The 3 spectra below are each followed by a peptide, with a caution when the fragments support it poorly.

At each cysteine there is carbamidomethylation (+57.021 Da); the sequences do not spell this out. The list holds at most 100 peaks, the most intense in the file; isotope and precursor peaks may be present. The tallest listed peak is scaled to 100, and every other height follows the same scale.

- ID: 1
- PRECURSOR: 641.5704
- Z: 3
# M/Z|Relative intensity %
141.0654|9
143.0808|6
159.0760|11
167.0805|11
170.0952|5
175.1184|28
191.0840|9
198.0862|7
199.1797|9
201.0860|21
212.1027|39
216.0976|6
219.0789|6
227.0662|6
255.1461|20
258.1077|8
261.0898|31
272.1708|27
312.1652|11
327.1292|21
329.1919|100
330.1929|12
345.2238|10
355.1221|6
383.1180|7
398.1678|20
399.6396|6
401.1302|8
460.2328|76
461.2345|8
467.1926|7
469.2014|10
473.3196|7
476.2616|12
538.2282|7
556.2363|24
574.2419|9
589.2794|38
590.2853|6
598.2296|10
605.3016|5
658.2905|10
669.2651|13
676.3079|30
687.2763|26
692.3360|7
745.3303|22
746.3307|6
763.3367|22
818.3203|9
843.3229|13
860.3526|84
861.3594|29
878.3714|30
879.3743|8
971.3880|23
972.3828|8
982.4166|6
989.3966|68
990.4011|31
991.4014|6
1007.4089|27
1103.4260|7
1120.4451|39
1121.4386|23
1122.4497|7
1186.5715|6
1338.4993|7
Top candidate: ASAEGASMMEDS[Phospho]SEMGPR
Estimated confidence: favoured, 65%
Also possible: ASAEGAS[Phospho]MMEDSSEMGPR (outside chance, 15%); AS[Phospho]AEGASMMEDSSEMGPR (outside chance, 10%)
Positional isomers that this scan does not fully resolve.
Peak annotations, assuming the first: 141.0654 -> b2-H2O; 159.0760 -> b2; 175.1184 -> y1; 191.0840 -> int SM-CO; 198.0862 -> int GAS-H2O; 201.0860 -> int AE; 212.1027 -> b3-H2O; 216.0976 -> int GAS; 219.0789 -> int SM; 255.1461 -> y2-NH3; 258.1077 -> int AEG; 261.0898 -> int ME; 272.1708 -> y2; 312.1652 -> y3-NH3; 329.1919 -> y3; 330.1929 -> y3 iso1; 398.1678 -> b5-H2O; 460.2328 -> y4; 461.2345 -> y4 iso1; 469.2014 -> b6-H2O; 556.2363 -> b7-H2O; 574.2419 -> b7; 589.2794 -> y5; 590.2853 -> y5 iso1; 658.2905 -> y6-H2O; 676.3079 -> y6; 687.2763 -> b8-H2O; 745.3303 -> y7-H3PO4; 746.3307 -> y7-H3PO4 iso1; 818.3203 -> b9-H2O; 860.3526 -> y8-H3PO4; 861.3594 -> y8-H3PO4 iso1; 989.3966 -> y9-H3PO4; 990.4011 -> y9-H3PO4 iso1; 991.4014 -> y9-H3PO4 iso2; 1120.4451 -> y10-H3PO4; 1121.4386 -> y10-H3PO4 iso1; 1122.4497 -> y10-H3PO4 iso2; 1338.4993 -> y12-H3PO4

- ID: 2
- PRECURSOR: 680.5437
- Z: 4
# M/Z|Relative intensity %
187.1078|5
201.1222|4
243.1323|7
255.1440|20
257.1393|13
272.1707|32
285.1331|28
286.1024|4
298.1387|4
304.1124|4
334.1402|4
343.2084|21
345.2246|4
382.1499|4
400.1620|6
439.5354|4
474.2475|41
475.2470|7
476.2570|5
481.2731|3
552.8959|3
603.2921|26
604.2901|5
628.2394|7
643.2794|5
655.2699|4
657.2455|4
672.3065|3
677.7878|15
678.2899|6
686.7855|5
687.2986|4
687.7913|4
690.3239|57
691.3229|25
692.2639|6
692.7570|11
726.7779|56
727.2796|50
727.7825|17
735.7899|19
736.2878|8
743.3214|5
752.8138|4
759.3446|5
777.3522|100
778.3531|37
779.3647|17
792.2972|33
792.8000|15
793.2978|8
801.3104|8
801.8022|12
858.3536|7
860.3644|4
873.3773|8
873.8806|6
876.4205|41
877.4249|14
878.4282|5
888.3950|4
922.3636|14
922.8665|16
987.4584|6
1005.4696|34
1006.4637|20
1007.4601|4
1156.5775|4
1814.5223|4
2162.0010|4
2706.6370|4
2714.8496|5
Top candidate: HFDSTGRSS[Phospho]AEGASMIEVSSEMAPR
Estimated confidence: favoured, 75%
Also possible: HFDS[Phospho]TGRSSAEGASMIEVSSEMAPR (outside chance, 10%); HFDSTGRS[Phospho]SAEGASMIEVSSEMAPR (outside chance, 10%)
Positional isomers that this scan does not fully resolve.
Peak annotations, assuming the first: 187.1078 -> int VS; 243.1323 -> int IE; 255.1440 -> y2-NH3; 257.1393 -> a2; 272.1707 -> y2; 285.1331 -> b2; 286.1024 -> int DST-H2O; 304.1124 -> int DST; 343.2084 -> y3; 382.1499 -> b3-H2O; 400.1620 -> b3; 474.2475 -> y4; 475.2470 -> y4 iso1; 476.2570 -> y4 iso2; 603.2921 -> y5; 604.2901 -> y5 iso1; 628.2394 -> b11 2+; 643.2794 -> b13-H3PO4 2+; 672.3065 -> y6-H2O; 686.7855 -> b14-H3PO4 2+; 687.2986 -> b14-H3PO4 2+ iso1; 687.7913 -> b14-H3PO4 2+ iso2; 690.3239 -> y6; 691.3229 -> y6 iso1; 692.2639 -> b13 2+; 726.7779 -> b14-H2O 2+; 727.2796 -> b14-H2O 2+ iso1; 727.7825 -> b14-H2O 2+ iso2; 735.7899 -> b14 2+; 736.2878 -> b14 2+ iso1; 759.3446 -> y7-H2O; 777.3522 -> y7; 778.3531 -> y7 iso1; 779.3647 -> y7 iso2; 792.2972 -> b15-H2O 2+; 792.8000 -> b15-H2O 2+ iso1; 793.2978 -> b15-H2O 2+ iso2; 801.3104 -> b15 2+; 801.8022 -> b15 2+ iso1; 873.3773 -> b17-H3PO4 2+; 873.8806 -> b17-H3PO4 2+ iso1; 876.4205 -> y8; 877.4249 -> y8 iso1; 878.4282 -> y8 iso2; 888.3950 -> b8; 922.3636 -> b17 2+; 922.8665 -> b17 2+ iso1; 987.4584 -> y9-H2O; 1005.4696 -> y9; 1006.4637 -> y9 iso1; 1007.4601 -> y9 iso2

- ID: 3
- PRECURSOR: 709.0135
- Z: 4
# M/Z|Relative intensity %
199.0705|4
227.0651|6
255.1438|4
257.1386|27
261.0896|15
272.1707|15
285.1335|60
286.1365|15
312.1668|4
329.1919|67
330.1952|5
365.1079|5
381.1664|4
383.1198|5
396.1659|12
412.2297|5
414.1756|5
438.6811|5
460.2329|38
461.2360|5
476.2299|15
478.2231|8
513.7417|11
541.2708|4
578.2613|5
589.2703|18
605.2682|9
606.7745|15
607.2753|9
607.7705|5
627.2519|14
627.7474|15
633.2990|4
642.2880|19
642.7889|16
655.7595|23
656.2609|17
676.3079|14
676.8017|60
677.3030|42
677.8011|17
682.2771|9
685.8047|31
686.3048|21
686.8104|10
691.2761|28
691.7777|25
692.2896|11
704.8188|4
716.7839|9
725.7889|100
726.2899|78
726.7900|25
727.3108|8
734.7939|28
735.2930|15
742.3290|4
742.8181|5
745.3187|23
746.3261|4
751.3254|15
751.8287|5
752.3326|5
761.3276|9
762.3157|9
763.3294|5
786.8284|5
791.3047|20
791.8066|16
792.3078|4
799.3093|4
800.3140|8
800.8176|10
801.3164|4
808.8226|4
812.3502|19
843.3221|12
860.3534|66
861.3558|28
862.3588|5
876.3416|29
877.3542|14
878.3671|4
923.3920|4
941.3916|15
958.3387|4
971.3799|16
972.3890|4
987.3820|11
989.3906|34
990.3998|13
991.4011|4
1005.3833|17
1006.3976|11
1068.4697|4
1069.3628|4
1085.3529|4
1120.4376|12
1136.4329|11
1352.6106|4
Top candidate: HFESTGRAS[Phospho]AEGASMM[Oxidation]EDS[Phospho]SEMGPR
Estimated confidence: probable, 90%
Also possible: HFESTGRAS[Phospho]AEGASM[Oxidation]MEDS[Phospho]SEMGPR (outside chance, 10%)
Positional isomers that this scan does not fully resolve.
Modifications: phosphorylation on S9, oxidation on M16 and phosphorylation on S19 | Error: +0.7 ppm | Backbone bonds with an ion: 13 of 24
Peak annotations, assuming the first: 255.1438 -> y2-NH3; 257.1386 -> a2; 261.0896 -> int EM; 272.1707 -> y2; 285.1335 -> b2; 286.1365 -> b2 iso1; 312.1668 -> y3-NH3; 329.1919 -> y3; 330.1952 -> y3 iso1; 396.1659 -> b3-H2O; 414.1756 -> b3; 460.2329 -> y4; 461.2360 -> y4 iso1; 478.2231 -> b9-H3PO4 2+; 513.7417 -> b10-H3PO4 2+; 578.2613 -> b11-H3PO4 2+; 589.2703 -> y5; 606.7745 -> b12-H3PO4 2+; 607.2753 -> b12-H3PO4 2+ iso1; 607.7705 -> b12-H3PO4 2+ iso2; 627.2519 -> b11 2+; 627.7474 -> b11 2+ iso1; 642.2880 -> b13-H3PO4 2+; 642.7889 -> b13-H3PO4 2+ iso1; 655.7595 -> b12 2+; 656.2609 -> b12 2+ iso1; 676.3079 -> y6; 682.2771 -> b13-H2O 2+; 685.8047 -> b14-H3PO4 2+; 686.3048 -> b14-H3PO4 2+ iso1; 686.8104 -> b14-H3PO4 2+ iso2; 691.2761 -> b13 2+; 691.7777 -> b13 2+ iso1; 692.2896 -> b13 2+ iso2; 725.7889 -> b14-H2O 2+; 726.2899 -> b14-H2O 2+ iso1; 726.7900 -> b14-H2O 2+ iso2; 734.7939 -> b14 2+; 735.2930 -> b14 2+ iso1; 745.3187 -> y7-H3PO4; 746.3261 -> y7-H3PO4 iso1; 751.3254 -> b15-H3PO4 2+; 751.8287 -> b15-H3PO4 2+ iso1; 752.3326 -> b15-H3PO4 2+ iso2; 791.3047 -> b15-H2O 2+; 791.8066 -> b15-H2O 2+ iso1; 792.3078 -> b15-H2O 2+ iso2; 800.3140 -> b15 2+; 800.8176 -> b15 2+ iso1; 801.3164 -> b15 2+ iso2; 860.3534 -> y8-H3PO4; 861.3558 -> y8-H3PO4 iso1; 862.3588 -> y8-H3PO4 iso2; 958.3387 -> y8; 989.3906 -> y9-H3PO4; 990.3998 -> y9-H3PO4 iso1; 991.4011 -> y9-H3PO4 iso2; 1069.3628 -> y9-H2O; 1136.4329 -> y10-H3PO4

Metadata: The sample was prepared from Xenopus tropicalis. The instrument used was LTQ Orbitrap Elite.